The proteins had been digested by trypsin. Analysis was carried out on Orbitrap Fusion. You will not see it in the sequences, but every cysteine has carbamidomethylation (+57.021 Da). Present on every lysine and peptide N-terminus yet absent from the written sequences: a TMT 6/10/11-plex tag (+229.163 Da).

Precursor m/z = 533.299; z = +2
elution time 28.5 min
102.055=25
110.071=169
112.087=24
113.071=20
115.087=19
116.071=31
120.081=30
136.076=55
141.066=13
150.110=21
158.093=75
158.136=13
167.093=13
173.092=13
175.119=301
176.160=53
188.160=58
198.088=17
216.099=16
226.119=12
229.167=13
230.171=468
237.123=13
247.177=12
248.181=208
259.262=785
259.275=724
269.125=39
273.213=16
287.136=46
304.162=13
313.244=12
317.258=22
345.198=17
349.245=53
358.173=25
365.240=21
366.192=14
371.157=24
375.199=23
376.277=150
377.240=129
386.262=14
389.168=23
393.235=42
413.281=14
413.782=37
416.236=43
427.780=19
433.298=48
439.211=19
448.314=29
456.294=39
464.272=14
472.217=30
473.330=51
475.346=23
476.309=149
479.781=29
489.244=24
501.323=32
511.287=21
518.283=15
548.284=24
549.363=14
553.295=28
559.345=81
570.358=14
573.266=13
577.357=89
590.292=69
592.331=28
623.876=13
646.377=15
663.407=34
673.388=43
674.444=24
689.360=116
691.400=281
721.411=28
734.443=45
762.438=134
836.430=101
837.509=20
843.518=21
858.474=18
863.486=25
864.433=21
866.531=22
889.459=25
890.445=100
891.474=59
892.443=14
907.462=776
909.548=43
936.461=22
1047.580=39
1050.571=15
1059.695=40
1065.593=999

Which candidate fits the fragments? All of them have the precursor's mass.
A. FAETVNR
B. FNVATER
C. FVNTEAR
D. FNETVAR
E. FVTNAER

Choice E (FVTNAER). Matched b and y ion counts: 4 for A, 6 for B, 8 for C, 4 for D and 12 for E.

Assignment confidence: secure
Peak labels: {"102.055": "imm. E", "112.087": "imm. R-NH3", "120.081": "imm. F", "158.093": "y1-NH3", "175.119": "y1", "230.171": "intact tag", "287.136": "y2-NH3", "304.162": "y2", "349.245": "a1", "358.173": "y3-NH3", "375.199": "y3", "377.240": "b1", "448.314": "a2", "472.217": "y4-NH3", "476.309": "b2", "489.244": "y4", "549.363": "a3", "559.345": "b3-H2O", "573.266": "y5-NH3", "577.357": "b3", "590.292": "y5", "663.407": "a4", "673.388": "b4-H2O", "689.360": "y6", "691.400": "b4", "734.443": "a5", "762.438": "b5", "863.486": "a6", "891.474": "b6", "1065.593": "parent"}